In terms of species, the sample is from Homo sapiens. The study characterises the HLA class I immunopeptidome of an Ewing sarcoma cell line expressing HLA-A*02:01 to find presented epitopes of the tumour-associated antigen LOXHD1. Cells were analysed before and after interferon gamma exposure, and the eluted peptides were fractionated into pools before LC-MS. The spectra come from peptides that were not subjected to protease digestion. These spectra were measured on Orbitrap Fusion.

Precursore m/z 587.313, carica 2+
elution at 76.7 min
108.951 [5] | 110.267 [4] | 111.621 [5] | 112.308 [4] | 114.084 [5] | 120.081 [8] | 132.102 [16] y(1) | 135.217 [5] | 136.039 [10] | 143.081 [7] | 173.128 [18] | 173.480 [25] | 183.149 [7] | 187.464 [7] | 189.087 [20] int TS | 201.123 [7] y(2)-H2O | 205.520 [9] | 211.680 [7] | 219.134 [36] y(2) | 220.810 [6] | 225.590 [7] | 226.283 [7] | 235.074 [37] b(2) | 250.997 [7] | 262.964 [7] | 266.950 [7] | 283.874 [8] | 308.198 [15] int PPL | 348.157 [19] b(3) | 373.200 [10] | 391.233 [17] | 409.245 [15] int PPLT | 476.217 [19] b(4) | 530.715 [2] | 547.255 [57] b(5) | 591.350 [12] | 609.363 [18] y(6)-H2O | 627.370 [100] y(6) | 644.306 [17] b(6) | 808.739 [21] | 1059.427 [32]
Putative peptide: SM[+15.9949]LQAPPLTSL
Confidence in the match: 0.99
Alternative assignments: none found
Calculated mass: 1172.6111 Da; Bonds covered: 7 of 10; From protein: Cytoplasmic dynein 2 intermediate chain 2 (DYNC2I2, Q96EX3); Residues: 421-431; Species: Homo sapiens; Order not shown by the fragments: S1-M2, P7-T9